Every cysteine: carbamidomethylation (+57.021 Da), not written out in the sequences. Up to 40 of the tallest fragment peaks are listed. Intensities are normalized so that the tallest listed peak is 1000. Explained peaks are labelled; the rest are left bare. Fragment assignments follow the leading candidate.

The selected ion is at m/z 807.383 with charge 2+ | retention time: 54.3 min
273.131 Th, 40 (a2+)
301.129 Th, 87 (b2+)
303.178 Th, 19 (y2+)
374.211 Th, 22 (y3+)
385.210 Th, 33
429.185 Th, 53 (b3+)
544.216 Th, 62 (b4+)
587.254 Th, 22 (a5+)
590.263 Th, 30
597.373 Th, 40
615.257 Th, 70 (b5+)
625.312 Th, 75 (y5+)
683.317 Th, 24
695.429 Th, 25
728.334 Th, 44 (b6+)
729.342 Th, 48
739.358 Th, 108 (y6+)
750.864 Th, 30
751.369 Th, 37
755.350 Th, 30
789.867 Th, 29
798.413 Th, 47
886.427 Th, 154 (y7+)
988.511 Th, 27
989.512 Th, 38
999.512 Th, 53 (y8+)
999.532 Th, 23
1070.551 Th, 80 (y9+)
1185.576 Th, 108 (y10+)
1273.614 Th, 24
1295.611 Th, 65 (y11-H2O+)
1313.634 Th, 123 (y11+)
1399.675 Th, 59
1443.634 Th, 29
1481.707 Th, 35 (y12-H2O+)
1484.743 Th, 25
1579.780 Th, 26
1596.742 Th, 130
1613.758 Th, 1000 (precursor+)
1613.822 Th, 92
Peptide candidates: {"NWQDAIFNNHAQR": "secure"}
Mods: none; Elemental formula: C70H100N24O21; Calculated monoisotopic mass: 1612.7495 Da; Intensity explained: 72%; Backbone bonds with an ion: 9 of 12; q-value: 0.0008; From protein: TonB-linked outer membrane protein, SusC/RagA family (SAMN05444388_101374, A0A1M5GE35); Residues: 294-306; Organism: Flavobacterium johnsoniae; Measured neutral mass: 1612.751 Da; Order not shown by the fragments: N1-W2, N9-H10, Q12-R13

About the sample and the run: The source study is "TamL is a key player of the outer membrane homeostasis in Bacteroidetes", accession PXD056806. The sample was prepared from Flavobacterium johnsoniae. The sample: medium: CYE medium. Proteins were cut into peptides with trypsin. The instrument in this experiment was timsTOF Pro.